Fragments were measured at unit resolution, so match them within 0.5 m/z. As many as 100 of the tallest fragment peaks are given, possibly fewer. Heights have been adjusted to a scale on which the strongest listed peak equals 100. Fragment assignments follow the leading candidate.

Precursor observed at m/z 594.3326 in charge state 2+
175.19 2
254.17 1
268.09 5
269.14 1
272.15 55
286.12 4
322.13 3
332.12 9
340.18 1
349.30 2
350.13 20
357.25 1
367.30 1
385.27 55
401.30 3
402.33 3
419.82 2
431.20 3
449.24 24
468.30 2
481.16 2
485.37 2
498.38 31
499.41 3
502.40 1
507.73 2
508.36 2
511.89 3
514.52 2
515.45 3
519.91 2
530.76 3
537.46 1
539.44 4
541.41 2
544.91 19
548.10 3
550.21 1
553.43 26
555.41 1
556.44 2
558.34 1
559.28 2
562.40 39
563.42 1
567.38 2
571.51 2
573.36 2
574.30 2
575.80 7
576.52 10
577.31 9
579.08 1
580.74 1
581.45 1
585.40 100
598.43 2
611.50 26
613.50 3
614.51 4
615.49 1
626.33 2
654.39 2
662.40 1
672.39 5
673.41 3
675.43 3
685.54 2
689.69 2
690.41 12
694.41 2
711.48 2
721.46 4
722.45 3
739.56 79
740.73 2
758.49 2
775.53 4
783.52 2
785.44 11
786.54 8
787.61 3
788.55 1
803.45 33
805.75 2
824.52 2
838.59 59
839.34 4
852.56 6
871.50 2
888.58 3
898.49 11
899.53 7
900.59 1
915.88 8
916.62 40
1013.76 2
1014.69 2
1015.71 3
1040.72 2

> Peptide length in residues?
10 residues.

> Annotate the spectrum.
y1	175.19
b3	272.15
b4	385.27
y6++	402.33
y3-H2O	431.20
y3	449.24
b5	498.38
b5 13C	499.41
y8++	508.36
y4-H2O	559.28
y4	577.31
precursor-H2O++	585.40
b6	611.50
y5-H2O	672.39
y5	690.41
b7-H2O	721.46
b7	739.56
b7 13C	740.73
y6	803.45
y7	916.62
y8	1015.71

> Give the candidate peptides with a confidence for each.
DGVLILKNC[Carbamidomethyl]R, 0.99

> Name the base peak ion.
The peak at m/z 585.40 is precursor-H2O++: the whole peptide after loss of water.

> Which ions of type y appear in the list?
y1, y3, y4, y5, y6, y7 and y8.

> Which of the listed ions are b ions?
b3, b4, b5, b6 and b7.

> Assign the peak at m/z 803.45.
m/z 803.45 is assigned as y6, that is, the last 6 residues (ILKNCR), charge 1+.